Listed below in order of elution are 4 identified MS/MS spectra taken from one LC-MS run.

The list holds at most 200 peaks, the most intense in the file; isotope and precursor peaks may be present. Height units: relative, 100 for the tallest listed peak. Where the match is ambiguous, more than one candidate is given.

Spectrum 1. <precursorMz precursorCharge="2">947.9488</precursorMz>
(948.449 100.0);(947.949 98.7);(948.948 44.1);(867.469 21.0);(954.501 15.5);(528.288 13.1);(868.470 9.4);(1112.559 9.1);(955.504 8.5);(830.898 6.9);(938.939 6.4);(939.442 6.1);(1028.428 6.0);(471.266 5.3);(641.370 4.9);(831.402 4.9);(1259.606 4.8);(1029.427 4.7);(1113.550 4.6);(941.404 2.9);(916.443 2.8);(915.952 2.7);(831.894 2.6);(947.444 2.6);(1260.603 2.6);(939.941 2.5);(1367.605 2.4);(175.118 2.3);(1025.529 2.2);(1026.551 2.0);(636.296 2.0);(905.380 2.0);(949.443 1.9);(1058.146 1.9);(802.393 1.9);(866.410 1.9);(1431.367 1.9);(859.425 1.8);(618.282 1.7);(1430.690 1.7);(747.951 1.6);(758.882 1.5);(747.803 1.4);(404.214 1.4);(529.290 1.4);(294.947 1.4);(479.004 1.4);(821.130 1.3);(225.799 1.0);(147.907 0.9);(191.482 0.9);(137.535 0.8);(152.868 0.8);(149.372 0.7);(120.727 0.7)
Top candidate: YAGSSGLM(ox)SASPELGPAQR
Estimated confidence: firm
Formula: C79H127N23O29S | Matched intensity: 91% | Cleavages seen: 13 of 18 | Taxon: Homo sapiens | Order not shown by the fragments: S5-L7, P12-E13, P16-Q18
Fragment matches:
175.12  y1
471.27  y4
528.29  y5
529.29  y5 13C
618.28  b7-H2O
636.30  b7
641.37  y6
758.88  y15++
802.39  y16++
830.90  y17++
831.40  y17++ 13C
866.41  y18++
867.47  y8
868.47  y8 13C
915.95  precursor-CH4SO++
938.94  precursor-H2O++
939.44  precursor-H2O++ 13C
939.94  precursor-H2O++ 13C2
941.40  b10
947.95  precursor++
948.45  precursor++ 13C
948.95  precursor++ 13C2
949.44  precursor++ 13C3
954.50  y9
955.50  y9 13C
1025.53  y10
1028.43  b11
1029.43  b11 13C
1112.56  y11
1259.61  y12
1260.60  y12 13C
1367.61  b14

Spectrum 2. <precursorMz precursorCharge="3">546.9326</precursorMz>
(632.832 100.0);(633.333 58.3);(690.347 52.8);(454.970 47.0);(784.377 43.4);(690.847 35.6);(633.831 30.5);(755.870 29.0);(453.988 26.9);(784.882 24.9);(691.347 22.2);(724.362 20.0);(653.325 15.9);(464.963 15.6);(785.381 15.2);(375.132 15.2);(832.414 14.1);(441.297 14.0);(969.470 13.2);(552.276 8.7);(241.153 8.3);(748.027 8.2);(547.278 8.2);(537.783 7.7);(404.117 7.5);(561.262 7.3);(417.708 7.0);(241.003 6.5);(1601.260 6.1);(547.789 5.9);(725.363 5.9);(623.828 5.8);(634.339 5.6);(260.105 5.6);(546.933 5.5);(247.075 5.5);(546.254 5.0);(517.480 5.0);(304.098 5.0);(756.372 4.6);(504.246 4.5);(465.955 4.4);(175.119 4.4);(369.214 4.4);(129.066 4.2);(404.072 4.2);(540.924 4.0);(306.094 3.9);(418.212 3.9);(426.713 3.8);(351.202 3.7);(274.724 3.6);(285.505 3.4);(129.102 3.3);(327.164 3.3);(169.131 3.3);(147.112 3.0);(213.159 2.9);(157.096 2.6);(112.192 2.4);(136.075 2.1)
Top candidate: AGMDPVVHSALQEER
Estimated confidence: firm
Formula: C68H111N21O24S | Matched intensity: 64% | Cleavages seen: 8 of 14 | Taxon: Homo sapiens | Order not shown by the fragments: P5-V7, S9-L11, Q12-E14
Fragment matches:
129.07  b2
175.12  y1
247.08  int MD
260.11  b3
304.10  int GMD
375.13  b4
504.25  y13+++
540.92  precursor-H2O+++
546.93  precursor+++
561.26  y4
623.83  y11-H2O++
632.83  y11++
633.33  y11++ 13C
633.83  y11++ 13C2
690.35  y12++
690.85  y12++ 13C
691.35  y12++ 13C2
755.87  y13++
756.37  y13++ 13C
784.38  y14++
784.88  y14++ 13C
785.38  y14++ 13C2
832.41  y7
969.47  y8

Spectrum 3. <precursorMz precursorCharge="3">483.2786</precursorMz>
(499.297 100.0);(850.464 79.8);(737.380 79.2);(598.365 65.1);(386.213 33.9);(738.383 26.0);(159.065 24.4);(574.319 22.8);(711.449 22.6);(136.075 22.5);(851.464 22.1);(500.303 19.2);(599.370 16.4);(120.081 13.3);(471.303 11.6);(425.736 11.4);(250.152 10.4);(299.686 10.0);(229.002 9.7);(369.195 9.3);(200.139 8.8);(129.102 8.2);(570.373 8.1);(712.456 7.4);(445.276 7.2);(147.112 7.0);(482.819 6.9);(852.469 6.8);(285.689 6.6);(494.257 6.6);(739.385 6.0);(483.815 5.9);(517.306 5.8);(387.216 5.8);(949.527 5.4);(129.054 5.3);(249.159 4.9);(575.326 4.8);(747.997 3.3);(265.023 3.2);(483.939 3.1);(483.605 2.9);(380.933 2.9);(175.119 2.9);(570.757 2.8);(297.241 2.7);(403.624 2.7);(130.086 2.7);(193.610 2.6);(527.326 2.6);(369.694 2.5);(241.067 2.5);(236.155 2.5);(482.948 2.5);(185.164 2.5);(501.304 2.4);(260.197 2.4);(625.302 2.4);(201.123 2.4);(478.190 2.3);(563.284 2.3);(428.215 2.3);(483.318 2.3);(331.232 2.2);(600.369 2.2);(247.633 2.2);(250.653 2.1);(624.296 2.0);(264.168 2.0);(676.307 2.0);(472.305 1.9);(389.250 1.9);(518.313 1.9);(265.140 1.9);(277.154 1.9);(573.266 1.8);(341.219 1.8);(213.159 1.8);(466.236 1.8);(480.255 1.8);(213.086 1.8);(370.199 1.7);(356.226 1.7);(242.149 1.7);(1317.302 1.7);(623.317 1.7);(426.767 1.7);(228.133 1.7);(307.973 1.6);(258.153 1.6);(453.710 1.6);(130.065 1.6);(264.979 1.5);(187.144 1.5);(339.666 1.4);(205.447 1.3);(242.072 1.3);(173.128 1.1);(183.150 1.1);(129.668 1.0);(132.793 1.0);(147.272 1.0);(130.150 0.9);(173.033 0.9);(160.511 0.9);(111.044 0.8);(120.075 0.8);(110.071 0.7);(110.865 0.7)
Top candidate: RTQLVLYENALK
Estimated confidence: firm
Formula: C65H110N18O19 | Matched intensity: 78% | Cleavages seen: 10 of 11 | Taxon: Homo sapiens | Order not shown by the fragments: R1-T2
Fragment matches:
129.10  y1-H2O
130.09  y1-NH3
136.08  Y immonium
147.11  y1
185.16  int LV-CO
193.61  b3++
213.16  int LV
242.15  int QL
249.16  int LY-CO
250.15  b4++
250.65  b4++ 13C
258.15  b2
260.20  y2
277.15  int LY
299.69  b5++
331.23  y3
341.22  int QLV
356.23  b6++
369.20  y6++
369.69  y6++ 13C
370.20  y6++ 13C2
386.21  b3
387.22  b3 13C
425.74  y7++
428.22  int ENAL
445.28  y4
471.30  a4
472.31  a4 13C
478.19  int YENA
499.30  b4
500.30  b4 13C
501.30  b4 13C2
570.37  a5
574.32  y5
575.33  y5 13C
598.37  b5
599.37  b5 13C
600.37  b5 13C2
711.45  b6
712.46  b6 13C
737.38  y6
738.38  y6 13C
739.39  y6 13C2
850.46  y7
851.46  y7 13C
852.47  y7 13C2
949.53  y8

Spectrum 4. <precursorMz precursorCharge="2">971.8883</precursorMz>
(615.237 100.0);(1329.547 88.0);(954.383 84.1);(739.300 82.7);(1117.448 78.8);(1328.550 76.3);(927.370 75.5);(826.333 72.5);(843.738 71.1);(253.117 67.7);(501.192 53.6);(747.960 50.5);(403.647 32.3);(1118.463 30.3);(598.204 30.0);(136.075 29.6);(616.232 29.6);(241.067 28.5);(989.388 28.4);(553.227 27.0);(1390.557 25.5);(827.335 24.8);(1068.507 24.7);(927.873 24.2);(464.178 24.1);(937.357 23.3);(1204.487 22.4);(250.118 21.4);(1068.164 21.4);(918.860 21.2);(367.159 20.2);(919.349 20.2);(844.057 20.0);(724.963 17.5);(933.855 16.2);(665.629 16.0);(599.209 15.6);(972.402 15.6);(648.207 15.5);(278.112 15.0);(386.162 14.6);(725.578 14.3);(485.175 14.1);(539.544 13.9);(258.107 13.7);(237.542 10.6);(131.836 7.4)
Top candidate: GAEQDNPNQYSWGENYA
Estimated confidence: firm
Formula: C83H111N23O32 | Matched intensity: 64% | Cleavages seen: 11 of 16 | Taxon: Homo sapiens | Order not shown by the fragments: G1-E3, P7-N8, G13-E14, Y16-A17
Fragment matches:
136.08  Y immonium
250.12  int NY-CO
253.12  y2
258.11  b3
278.11  int NY
367.16  y3
386.16  b4
464.18  int GENY
501.19  b5
553.23  y5
598.20  b6-NH3
599.21  b6-NH3 13C
615.24  b6
739.30  y6
826.33  b8
827.34  b8 13C
937.36  b9-NH3
954.38  b9
989.39  y8
1117.45  b10
1204.49  b11
1328.55  y11
1329.55  y11 13C
1390.56  b12

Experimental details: Organism: Homo sapiens. Fragmentation | HCD.